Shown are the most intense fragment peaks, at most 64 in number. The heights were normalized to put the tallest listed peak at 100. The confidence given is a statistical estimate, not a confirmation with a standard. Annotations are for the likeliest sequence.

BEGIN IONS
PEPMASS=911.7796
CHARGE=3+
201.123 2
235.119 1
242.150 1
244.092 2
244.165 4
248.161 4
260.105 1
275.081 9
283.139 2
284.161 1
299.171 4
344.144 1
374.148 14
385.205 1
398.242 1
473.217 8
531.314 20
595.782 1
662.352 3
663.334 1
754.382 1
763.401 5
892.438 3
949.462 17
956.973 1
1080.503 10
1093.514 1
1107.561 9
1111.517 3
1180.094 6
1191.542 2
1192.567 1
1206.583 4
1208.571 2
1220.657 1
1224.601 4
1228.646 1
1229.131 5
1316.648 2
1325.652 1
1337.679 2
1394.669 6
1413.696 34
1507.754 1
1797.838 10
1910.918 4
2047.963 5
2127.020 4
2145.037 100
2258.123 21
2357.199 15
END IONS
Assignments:
y2: 248.161
PSV internal: 284.161
b3: 299.171
PSVT internal: 385.205
b4: 398.242
y5: 531.314
y11-H2O 2+: 595.782
y6: 662.352
b12 2+: 663.334
b14-H2O 2+: 754.382
b7: 763.401
y8: 892.438
y9: 949.462
y10: 1080.503
b10-H2O: 1093.514
b10: 1111.517
y11-NH3: 1191.542
b11-H2O: 1206.583
y11: 1208.571
b11: 1224.601
b12: 1325.652
b13-H2O: 1394.669
b14-H2O: 1507.754
Sequences that fit:
#1 GLQVVEHTC[Carbamidomethyl]SITSLQMGETMPSVTK (99%)
Chemical formula: C114H193N31O40S3
Calculated monoisotopic mass: 2732.3183 Da
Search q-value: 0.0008
Protein: methylmalonate-semialdehyde dehydrogenase (CoA acylating) (NEMVEDRAFT_v1g177644, A7RGP1)
Location: 137-161
Precursor neutral mass: 2732.317 Da
Order taken from the database: G1-Q3, V5-H7, T8-S10, S13-L14, E18-T19, P21-V23, T24-K25

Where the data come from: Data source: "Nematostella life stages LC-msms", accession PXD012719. Sample from Nematostella vectensis. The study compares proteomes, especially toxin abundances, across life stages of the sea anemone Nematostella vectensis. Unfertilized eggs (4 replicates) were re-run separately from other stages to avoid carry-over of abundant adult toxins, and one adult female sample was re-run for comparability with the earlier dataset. The protein sample was treated with trypsin for digestion. MS used: Q Exactive. Charge deconvolution was applied to those fragments whose charge was readable.